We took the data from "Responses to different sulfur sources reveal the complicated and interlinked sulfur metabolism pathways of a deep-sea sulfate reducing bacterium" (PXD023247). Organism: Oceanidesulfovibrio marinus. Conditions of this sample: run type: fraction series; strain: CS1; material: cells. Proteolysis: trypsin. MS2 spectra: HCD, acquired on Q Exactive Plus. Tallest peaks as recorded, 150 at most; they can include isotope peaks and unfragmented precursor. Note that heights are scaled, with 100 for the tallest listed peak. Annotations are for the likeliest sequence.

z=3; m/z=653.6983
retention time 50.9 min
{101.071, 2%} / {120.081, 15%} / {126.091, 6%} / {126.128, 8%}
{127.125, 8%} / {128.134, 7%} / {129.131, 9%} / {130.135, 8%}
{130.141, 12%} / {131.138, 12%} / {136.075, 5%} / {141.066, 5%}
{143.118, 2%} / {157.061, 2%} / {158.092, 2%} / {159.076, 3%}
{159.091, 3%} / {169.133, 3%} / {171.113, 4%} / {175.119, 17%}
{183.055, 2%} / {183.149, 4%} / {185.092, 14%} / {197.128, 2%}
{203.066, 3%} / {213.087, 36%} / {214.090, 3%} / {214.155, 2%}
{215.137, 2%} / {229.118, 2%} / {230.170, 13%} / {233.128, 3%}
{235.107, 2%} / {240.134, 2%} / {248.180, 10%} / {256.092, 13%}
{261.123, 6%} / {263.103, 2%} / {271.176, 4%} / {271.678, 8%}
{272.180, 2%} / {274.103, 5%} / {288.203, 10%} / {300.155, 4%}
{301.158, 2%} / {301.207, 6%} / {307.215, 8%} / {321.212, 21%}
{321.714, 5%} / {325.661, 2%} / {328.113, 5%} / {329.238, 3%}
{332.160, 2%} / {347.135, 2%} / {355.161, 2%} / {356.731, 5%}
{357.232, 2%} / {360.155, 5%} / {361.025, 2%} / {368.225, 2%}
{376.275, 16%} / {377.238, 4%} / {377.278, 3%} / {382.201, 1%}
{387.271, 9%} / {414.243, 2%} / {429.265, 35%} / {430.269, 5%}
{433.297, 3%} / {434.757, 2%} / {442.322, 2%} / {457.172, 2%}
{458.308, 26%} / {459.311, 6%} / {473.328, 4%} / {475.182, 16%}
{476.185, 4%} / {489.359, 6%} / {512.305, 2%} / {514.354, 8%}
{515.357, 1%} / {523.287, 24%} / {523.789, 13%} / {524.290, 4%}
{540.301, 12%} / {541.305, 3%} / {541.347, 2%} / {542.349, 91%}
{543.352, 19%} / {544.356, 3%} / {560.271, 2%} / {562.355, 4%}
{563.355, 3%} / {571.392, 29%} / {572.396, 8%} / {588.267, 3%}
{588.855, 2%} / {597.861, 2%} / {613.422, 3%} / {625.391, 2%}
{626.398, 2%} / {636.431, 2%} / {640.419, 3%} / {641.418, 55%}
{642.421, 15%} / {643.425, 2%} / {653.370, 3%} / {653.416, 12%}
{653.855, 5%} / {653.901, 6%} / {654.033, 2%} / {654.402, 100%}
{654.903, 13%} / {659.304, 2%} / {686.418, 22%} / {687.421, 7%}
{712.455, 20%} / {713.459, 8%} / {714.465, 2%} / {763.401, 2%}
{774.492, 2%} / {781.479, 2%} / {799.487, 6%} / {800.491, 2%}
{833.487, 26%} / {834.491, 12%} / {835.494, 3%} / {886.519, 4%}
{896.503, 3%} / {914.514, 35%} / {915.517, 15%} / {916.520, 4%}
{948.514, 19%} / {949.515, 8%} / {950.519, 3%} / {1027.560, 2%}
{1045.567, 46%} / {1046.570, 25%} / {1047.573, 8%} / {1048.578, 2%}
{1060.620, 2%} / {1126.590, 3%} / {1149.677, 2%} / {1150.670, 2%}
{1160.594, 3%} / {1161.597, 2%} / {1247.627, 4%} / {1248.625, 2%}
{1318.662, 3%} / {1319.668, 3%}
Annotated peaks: 101.071 imm. Q, 120.081 imm. F, 126.128 tag reporter, 127.125 tag reporter, 128.134 tag reporter, 129.131 tag reporter, 130.135 tag reporter, 130.141 tag reporter, 131.138 tag reporter, 141.066 internal AS-H2O, 143.118 internal VA-CO, 158.092 y1-NH3, 159.076 internal AS, 171.113 internal VA, 175.119 y1, 185.092 internal DP-CO, 203.066 internal SD, 213.087 internal DP, 214.090 internal DP isotope, 229.118 internal DI, 230.170 whole tag, 235.107 internal DF-CO, 256.092 internal ASD-H2O, 263.103 internal DF, 271.176 y2-NH3, 274.103 internal ASD, 288.203 y2, 300.155 internal DIA, 301.158 internal DIA isotope, 301.207 b1, 328.113 internal DPD, 360.155 internal PDF, 387.271 y3, 429.265 b2, 430.269 b2 isotope, 458.308 y4, 459.311 y4 isotope, 475.182 internal DPDF, 476.185 internal DPDF isotope, 514.354 a3, 515.357 a3 isotope, 523.287 y9++, 523.789 y9++ isotope, 524.290 y9++ 2nd isotope, 542.349 b3, 543.352 b3 isotope, 544.356 b3 2nd isotope, 571.392 y5, 572.396 y5 isotope, 588.267 internal PDFDI, 613.422 a4, 641.418 b4, 642.421 b4 isotope, 643.425 b4 2nd isotope, 659.304 internal PDFDIA, 686.418 y6, 687.421 y6 isotope, 712.455 b5, 713.459 b5 isotope, 714.465 b5 2nd isotope, 781.479 b6-H2O, 799.487 b6, 800.491 b6 isotope, 833.487 y7, 834.491 y7 isotope, 835.494 y7 2nd isotope, 886.519 a7, 896.503 b7-H2O, 914.514 b7, 915.517 b7 isotope, 916.520 b7 2nd isotope, 948.514 y8, 949.515 y8 isotope, 950.519 y8 2nd isotope, 1027.560 y9-H2O, 1045.567 y9, 1046.570 y9 isotope, 1047.573 y9 2nd isotope, 1048.578 y9 3rd isotope, 1126.590 b9, 1160.594 y10, 1161.597 y10 isotope, 1247.627 y11, 1248.625 y11 isotope, 1318.662 y12, 1319.668 y12 isotope
Proposed sequence: [TMT6plex]-AQLVASDPDFDIAVLR
Estimated confidence: 99%
Other contenders: none close
Molecular formula: C85[13C]4H144N21[15N]O27 | Theoretical neutral mass: 1958.0676 Da | Mass error: +2.8 ppm | Share of listed intensity explained: 72% | Species: Oceanidesulfovibrio marinus | Neutral mass: 1958.073 Da | Order not fixed by the main ion series: none